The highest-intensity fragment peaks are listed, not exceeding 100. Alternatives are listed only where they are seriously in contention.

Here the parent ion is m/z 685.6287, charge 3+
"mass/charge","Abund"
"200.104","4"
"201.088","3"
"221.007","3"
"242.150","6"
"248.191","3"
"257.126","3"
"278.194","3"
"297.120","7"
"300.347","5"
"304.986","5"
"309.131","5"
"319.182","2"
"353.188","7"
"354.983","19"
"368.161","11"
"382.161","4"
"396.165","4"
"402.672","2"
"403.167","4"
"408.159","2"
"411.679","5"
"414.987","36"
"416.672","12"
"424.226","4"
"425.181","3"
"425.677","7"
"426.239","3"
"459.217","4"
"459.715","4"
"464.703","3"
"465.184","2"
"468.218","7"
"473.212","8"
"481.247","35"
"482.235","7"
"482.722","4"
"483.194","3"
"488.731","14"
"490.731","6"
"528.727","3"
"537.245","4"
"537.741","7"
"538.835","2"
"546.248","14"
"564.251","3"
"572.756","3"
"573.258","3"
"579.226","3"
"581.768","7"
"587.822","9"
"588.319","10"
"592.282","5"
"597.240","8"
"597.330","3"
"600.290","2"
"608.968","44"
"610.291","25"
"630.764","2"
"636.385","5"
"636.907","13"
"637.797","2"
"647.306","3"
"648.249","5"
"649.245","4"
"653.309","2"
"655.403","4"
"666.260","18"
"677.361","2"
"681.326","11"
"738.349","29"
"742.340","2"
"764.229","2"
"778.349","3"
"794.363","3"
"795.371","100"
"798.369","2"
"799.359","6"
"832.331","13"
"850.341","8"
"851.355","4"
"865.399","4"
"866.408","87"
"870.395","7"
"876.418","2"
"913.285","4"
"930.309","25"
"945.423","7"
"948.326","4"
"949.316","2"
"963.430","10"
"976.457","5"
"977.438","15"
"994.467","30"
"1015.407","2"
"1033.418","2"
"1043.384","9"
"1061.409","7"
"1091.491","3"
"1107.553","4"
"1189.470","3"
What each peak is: 353.188 (y3), 424.226 (y4), 481.247 (y5), 610.291 (y6), 681.326 (y7), 738.349 (y8), 795.371 (y9), 866.408 (y10), 994.467 (y11), 1107.553 (y12), 309.131 (b3), 396.165 (b4), 483.194 (b5), 597.240 (b6), 948.326 (b9), 1061.409 (b10), 1189.470 (b11), 592.282 (y6-H2O), 778.349 (y9-NH3), 976.457 (y11-H2O), 977.438 (y11-NH3), 488.731 (y11-H2O++), 465.184 (b5-H2O), 579.226 (b6-H2O), 666.260 (b7-H3PO4), 382.161 (b8-H3PO4++), 850.341 (b9-H3PO4), 930.309 (b9-H2O), 425.677 (b9-H3PO4++), 963.430 (b10-H3PO4), 1091.491 (b11-H3PO4), 546.248 (b11-H3PO4++), 581.768 (b12-H3PO4++), 1033.418 (a10), 200.104 (int(QA)), 201.088 (int(AE)), 242.150 (int(LQ)), 257.126 (int(QAG)), 426.239 (int(PSLQ))
Best hit: GHNSSNS[+79.9663]PSLQAGGAEGAGDR[+6.0201]
ID confidence: 0.99
Next best: nothing close
PTMs: phosphorylation on S7 and a heavy SILAC label on R21; Molecular formula: C70[13C]6H122N29O36P; Error: +4.7 ppm; Bond coverage: 14 of 20; From protein: Isoform 6 of Ankyrin repeat and KH domain-containing protein 1 (ANKHD1, Q8IWZ3-6); Residues: 2592-2612; Observed mass: 2053.864 Da; Stretches of unproven order: G1-N3, S7-S9, G19-R21

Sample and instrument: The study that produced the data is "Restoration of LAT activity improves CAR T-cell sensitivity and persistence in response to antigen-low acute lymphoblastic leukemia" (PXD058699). In terms of species, the sample is from Homo sapiens. Sample conditions: strain: Jurkat (CD22BBz CAR clone) co-incubated with NALM6; material: cells; time: 15 min co-incubation; extract: phosphopeptides (TiO2 and Fe-NTA enrichment); fraction: high pH fraction 11. Digest: trypsin. For these measurements the instrument was Q Exactive HF-X and fragmentation was done by HCD.